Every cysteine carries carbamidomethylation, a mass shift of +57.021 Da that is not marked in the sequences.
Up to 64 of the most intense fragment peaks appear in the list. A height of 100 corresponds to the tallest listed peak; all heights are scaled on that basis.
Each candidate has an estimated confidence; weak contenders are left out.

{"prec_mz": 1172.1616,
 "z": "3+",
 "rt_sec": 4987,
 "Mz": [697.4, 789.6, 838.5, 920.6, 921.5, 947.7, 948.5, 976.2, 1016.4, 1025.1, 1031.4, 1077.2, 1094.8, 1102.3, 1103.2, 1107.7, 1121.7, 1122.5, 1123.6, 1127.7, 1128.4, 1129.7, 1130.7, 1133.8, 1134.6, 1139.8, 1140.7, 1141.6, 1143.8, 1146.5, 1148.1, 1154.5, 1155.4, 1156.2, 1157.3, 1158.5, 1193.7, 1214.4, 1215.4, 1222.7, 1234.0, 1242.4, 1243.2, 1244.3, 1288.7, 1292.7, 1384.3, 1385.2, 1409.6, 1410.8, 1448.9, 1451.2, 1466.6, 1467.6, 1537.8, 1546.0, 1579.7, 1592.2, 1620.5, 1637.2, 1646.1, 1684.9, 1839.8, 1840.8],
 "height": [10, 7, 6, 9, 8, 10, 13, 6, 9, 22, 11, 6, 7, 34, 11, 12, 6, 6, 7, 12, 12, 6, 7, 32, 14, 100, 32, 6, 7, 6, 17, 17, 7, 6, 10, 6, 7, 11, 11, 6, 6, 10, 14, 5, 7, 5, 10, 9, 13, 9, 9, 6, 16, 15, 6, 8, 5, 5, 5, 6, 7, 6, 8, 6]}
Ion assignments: y5 at 697.4, b15-98(2+) at 789.6, y15(2+) at 920.6, b18-98(2+) at 976.2, b10 at 1031.4, y18(2+) at 1102.3, b11-17 at 1128.4, b21-98(2+) at 1130.7, precursor-98(3+) at 1139.8, y9 at 1157.3, y20-98(2+) at 1193.7, b12-98 at 1214.4, y20(2+) at 1242.4, b13 or b25(2+) at 1409.6, y12 at 1466.6, y12 iso1 at 1467.6, y13 at 1579.7, b29(2+) at 1684.9, y15 at 1839.8, y15 iso1 at 1840.8
Candidate: HSAESSTSEDNS(+79.97)PEHPYLPLVTDEDSWYNK 0.90
PTMs: phosphorylation on S12
Formula: C148H213N38O60P
Mass error: +3.1 ppm
Intensity explained: 42%
Bond coverage: 8 of 29
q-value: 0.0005
Protein: RUN domain-containing protein 3A (Rundc3a, O08576)
Measured neutral mass: 3513.463 Da
Order not shown by the fragments: H1-D10, N11-S12, P13-H15, P16-Y17, P19-V21, T22-D25, S26-N29

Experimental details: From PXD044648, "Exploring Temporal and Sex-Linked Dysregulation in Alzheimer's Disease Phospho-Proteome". This one is from Mus musculus. Experimental condition: material: hippocampus; time: 9 months of age; extract: TiO2-enriched phosphopeptides. Peptides were generated by digestion with trypsin. Mass spectrometer LTQ Orbitrap Elite, fragmentation CID. Expect fragment mass errors of up to 0.5 m/z.